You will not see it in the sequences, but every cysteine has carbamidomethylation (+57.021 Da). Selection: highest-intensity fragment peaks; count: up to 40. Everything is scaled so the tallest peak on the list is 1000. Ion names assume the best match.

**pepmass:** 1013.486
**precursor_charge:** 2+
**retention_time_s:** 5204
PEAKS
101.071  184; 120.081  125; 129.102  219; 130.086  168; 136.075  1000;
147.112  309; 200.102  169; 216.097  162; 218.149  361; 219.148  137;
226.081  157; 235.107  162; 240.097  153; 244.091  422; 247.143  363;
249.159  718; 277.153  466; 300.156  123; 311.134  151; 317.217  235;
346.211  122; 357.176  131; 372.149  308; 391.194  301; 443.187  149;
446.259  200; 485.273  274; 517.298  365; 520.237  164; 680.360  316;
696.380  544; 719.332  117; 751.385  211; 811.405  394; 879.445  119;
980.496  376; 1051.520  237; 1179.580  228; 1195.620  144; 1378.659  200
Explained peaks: 147.11 y1, 218.15 y2, 317.22 y3, 446.26 y4, 517.30 y5, 680.36 y6, 751.39 y7, 879.45 y8, 980.50 y9, 1051.52 y10, 1179.58 y11, 277.15 b2, 391.19 b3, 520.24 b4, 719.33 b6, 129.10 y1-18, 130.09 y1-17, 249.16 a2, 200.10 int(QA), 216.10 int(NE-28), 226.08 int(NE-18), 235.11 int(AY), 244.09 int(NE), 300.16 int(AEV), 357.18 int(LNE), 372.15 int(NEQ), 443.19 int(NEQA), 101.07 Q immonium, 136.08 Y immonium
Shortlist:
#1 YLNEQAQQATQAYAEVAK, 90%
Cleavages seen: 15 of 17 | Precursor neutral mass: 2024.957 Da | Residues the ladder does not order: Y1-L2, Q5-A6

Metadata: Proteins were cut into peptides with trypsin. Mass spectrometer Q Exactive, fragmentation HCD.